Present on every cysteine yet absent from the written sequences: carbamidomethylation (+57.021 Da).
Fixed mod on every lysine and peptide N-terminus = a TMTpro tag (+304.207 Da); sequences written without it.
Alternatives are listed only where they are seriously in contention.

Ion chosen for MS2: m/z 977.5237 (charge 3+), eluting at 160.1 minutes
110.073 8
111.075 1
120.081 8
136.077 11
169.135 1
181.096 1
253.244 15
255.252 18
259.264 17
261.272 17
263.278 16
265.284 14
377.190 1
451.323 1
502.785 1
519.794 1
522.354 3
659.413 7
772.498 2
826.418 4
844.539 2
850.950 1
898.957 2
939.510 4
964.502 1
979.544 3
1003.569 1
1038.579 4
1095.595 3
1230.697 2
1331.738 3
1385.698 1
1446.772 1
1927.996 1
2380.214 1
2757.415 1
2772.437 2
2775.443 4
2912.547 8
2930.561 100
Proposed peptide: ASEAYLVGLFEDTNLCAIHAK
Match probability: 0.80
Could also be: ASEAYLVGLFEDTNLCALHAK [0.15]
These differ only by I and L, which have the same mass.
Measured neutral mass: 2929.549 Da
Peak labels for the first candidate: 110.073: imm(H), 111.075: imm(H) 13C, 120.081: imm(F), 136.077: imm(Y), 451.323: y(1), 522.354: y(2), 659.413: y(3), 772.498: y(4), 826.418: b(5), 939.510: b(6), 1003.569: y(6), 1038.579: b(7), 1095.595: b(8), 1230.697: y(8), 1331.738: y(9), 1446.772: y(10), 1927.996: b(15), 2930.561: precursor

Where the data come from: The origin of the sample is Cricetulus griseus. Experimental condition: run type: fraction series; strain: CHO-K1 GS; material: cells; extract: tryptic peptides, high pH reversed-phase fraction; fraction: fraction 4. The peptides result from digestion with trypsin. MS instrument: timsTOF Pro.